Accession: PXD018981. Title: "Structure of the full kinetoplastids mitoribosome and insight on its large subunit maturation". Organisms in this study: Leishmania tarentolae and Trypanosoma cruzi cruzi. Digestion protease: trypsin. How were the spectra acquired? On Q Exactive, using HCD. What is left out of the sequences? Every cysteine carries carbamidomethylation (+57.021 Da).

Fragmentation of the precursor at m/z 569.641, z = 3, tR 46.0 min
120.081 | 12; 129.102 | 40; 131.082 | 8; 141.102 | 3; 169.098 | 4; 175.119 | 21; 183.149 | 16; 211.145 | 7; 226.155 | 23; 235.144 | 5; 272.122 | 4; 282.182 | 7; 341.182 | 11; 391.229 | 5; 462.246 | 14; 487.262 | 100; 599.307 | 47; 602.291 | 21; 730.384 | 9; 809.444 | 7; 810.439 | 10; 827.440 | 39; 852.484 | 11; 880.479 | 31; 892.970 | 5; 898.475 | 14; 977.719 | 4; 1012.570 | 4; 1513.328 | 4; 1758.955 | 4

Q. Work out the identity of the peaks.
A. 487.262 y4, 599.307 b5, 827.440 y7, 880.479 b8, 226.155 PK internal, 602.291 y5, 175.119 y1, 183.149 PL-CO internal, 898.475 y8, 462.246 b4, 120.081 imm(F), 341.182 PKD internal, 852.484 a8, 810.439 y14^2, 730.384 y6, 131.082 a2, 809.444 b7, 211.145 PL internal, 282.182 PLA internal, 169.098 AP internal, 141.102 AP-CO internal

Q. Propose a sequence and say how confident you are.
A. SAFRHPLAPKDPSQR
Certainty: 99%
Also possible: none in contention

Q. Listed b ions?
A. b4, b5, b7 and b8.

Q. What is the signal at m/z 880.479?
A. m/z 880.479: b8, the first 8 residues (SAFRHPLA), charge 1+.

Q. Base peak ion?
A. The annotation at m/z 487.262 is y4, which stands for the last 4 residues (PSQR), charge 1+.

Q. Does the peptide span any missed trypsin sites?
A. 2, namely after R4 and K10.